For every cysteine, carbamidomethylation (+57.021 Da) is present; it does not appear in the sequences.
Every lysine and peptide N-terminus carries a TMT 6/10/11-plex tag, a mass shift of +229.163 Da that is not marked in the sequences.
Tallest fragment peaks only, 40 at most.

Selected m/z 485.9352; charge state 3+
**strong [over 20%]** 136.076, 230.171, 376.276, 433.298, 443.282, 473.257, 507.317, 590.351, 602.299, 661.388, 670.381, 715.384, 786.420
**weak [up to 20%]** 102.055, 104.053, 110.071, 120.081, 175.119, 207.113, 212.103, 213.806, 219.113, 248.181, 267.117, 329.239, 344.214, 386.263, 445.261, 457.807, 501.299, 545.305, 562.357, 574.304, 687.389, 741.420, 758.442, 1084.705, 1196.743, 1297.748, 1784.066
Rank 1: NEELAYMK - very strong
Mods: only the fixed ones; Mass error: -0.5 ppm; Bond coverage: 7 of 7; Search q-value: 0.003; Measured neutral mass: 1454.784 Da; Residues whose order the peaks leave open: none
Annotated peaks: y1 376.276 | y2 507.317 | y3 670.381 | y4 741.420 | b1 344.214 | b2 473.257 | b3 602.299 | b4 715.384 | b5 786.420 | a2 445.261 | a3 574.304 | a4 687.389 | E immonium 102.055 | M immonium 104.053 | Y immonium 136.076 | tag ion 230.171

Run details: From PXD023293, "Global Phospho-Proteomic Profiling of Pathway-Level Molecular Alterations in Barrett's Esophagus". Species sampled: Homo sapiens. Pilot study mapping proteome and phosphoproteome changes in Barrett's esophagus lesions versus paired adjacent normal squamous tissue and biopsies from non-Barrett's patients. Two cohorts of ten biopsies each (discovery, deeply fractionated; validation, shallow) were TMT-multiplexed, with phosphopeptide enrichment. The proteins were cleaved with trypsin. MS instrument: Q Exactive HF-X. Fragment m/z values are singly charged equivalents where a charge could be assigned, and as recorded otherwise.